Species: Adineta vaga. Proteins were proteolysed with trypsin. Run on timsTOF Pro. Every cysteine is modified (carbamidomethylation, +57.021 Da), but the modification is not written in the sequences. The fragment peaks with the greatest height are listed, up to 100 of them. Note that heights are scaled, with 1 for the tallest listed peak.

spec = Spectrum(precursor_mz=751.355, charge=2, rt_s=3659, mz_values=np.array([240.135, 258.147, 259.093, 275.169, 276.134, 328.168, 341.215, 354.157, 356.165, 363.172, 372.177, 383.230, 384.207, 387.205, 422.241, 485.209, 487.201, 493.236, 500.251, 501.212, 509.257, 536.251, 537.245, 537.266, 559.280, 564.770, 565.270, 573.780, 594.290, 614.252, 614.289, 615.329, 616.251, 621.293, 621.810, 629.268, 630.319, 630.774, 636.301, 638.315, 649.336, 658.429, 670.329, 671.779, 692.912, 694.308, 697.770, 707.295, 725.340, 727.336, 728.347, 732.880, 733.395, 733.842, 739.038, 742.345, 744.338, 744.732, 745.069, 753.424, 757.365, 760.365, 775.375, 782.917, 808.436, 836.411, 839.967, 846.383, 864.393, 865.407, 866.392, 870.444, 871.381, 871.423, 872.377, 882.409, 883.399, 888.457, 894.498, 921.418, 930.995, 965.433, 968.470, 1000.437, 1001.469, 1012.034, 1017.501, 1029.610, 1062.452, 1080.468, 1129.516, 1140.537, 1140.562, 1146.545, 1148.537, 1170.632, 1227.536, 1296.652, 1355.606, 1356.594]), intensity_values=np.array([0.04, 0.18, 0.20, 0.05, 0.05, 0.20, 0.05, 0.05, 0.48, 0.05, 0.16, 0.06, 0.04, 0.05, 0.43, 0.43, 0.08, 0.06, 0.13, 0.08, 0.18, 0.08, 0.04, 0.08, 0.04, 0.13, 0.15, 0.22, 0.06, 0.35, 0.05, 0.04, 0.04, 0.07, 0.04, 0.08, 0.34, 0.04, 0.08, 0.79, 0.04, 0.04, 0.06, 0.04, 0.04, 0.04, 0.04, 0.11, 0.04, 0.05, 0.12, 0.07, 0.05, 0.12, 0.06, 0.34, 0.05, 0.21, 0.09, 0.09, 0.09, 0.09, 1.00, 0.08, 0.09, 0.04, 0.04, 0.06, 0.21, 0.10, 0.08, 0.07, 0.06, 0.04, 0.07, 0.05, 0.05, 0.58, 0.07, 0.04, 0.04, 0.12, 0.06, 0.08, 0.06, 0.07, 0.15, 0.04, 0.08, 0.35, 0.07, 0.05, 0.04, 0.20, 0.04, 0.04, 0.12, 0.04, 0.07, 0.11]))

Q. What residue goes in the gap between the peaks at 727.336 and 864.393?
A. Gap: 137.057 | Match: histidine (H) | Residue mass: 137.059

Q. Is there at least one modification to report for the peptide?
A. Yes. The peptide carries the following: cyclisation to pyroglutamate on the N-terminus.

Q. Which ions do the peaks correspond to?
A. y2-NH3 258.147; EE internal 259.093; y2 275.169; FQ internal 276.134; a3 328.168; b3 356.165; IEE internal 372.177; y3 422.241; b4 485.209; y8-H2O(2+) 500.251; HTDF internal 501.212; y8(2+) 509.257; y4 537.266; y9-H2O(2+) 564.770; y9-NH3(2+) 565.270; y9(2+) 573.780; b5 614.252; y5-NH3 621.293; y10-NH3(2+) 621.810; y10(2+) 630.319; y5 638.315; b6 727.336; parent-H2O(2+) 742.345; y6-H2O 757.365; y6 775.375; b7-H2O 846.383; b7 864.393; y7-H2O 870.444; y7-NH3 871.423; y7 888.457; b8 965.433; y8 1017.501; b9-H2O 1062.452; b9 1080.468; y9-NH3 1129.516; y9 1146.545; b10 1227.536; b11 1355.606

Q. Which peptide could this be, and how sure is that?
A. [Gln->pyro-Glu]-QMIEELHTDFQK
ID confidence: 0.99
Competing matches: none

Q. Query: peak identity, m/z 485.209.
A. The peak at m/z 485.209 belongs to b4, i.e. the first 4 residues (QMIE), charge 1+.